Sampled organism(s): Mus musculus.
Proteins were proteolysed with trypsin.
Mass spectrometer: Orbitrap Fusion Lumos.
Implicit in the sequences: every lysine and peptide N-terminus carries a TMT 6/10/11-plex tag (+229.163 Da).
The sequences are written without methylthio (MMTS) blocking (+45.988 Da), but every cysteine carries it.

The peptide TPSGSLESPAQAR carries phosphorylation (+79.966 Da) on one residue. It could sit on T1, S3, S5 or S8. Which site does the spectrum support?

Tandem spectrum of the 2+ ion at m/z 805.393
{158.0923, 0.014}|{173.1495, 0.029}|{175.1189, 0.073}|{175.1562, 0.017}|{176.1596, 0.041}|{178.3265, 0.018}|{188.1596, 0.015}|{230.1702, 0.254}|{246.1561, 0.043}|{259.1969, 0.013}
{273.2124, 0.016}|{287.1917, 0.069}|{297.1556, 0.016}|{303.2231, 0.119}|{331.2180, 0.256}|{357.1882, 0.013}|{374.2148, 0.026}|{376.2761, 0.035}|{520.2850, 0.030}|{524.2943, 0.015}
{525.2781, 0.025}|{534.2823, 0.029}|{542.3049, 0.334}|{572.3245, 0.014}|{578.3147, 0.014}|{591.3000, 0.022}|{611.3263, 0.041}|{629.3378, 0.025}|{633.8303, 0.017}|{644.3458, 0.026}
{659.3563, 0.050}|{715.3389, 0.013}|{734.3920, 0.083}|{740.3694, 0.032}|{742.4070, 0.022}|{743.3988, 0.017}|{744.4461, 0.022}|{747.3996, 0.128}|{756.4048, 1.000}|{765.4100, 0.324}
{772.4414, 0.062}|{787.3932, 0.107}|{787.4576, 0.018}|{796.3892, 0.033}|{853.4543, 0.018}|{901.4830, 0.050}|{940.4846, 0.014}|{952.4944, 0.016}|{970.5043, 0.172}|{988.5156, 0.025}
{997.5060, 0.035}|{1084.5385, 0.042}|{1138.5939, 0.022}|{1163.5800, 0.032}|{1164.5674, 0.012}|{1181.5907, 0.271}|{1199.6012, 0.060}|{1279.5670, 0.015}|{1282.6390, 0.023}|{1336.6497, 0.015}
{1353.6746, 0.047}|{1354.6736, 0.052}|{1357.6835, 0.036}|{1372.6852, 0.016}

The answer is S8, corresponding to TPSGSLES(ph)PAQAR. Putting the modification on S8 matches b5 at 659.3563, b6 at 772.4414 and b7 at 901.4830; putting it on S5 does not. Looking at b5 at 659.3563, b6 at 772.4414 and b7 at 901.4830, the match is with S8, not with S3. The site that agrees with b1 at 331.2180, b5 at 659.3563 and b6 at 772.4414 is S8 and not T1.

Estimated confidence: secure, 99%
Interpreted peaks: p-H3PO4²⁺ = 756.4048 | y5 = 542.3049 | y12-H3PO4 = 1181.5907 | b1 = 331.2180 | intact tag = 230.1702 | b8-H3PO4 = 970.5043 | a1 = 303.2231 | y1 = 175.1189 | b6 = 772.4414 | b5 = 659.3563 | b7 = 901.4830 | y2 = 246.1561 | y11-H3PO4 = 1084.5385 | y6-H3PO4 = 611.3263 | y10-H3PO4 = 997.5060 | p-H2O²⁺ = 796.3892 | y7-H3PO4 = 740.3694 | y3 = 374.2148 | y5-NH3 = 525.2781 | a6 = 744.4461 | b10-H3PO4 = 1138.5939 | y12-H3PO4²⁺ = 591.3000 | y8-H3PO4 = 853.4543 | int. PAQ = 297.1556 | y12 = 1279.5670 | y1-NH3 = 158.0923 | b4 = 572.3245 | y9-H3PO4 = 940.4846 | y3-NH3 = 357.1882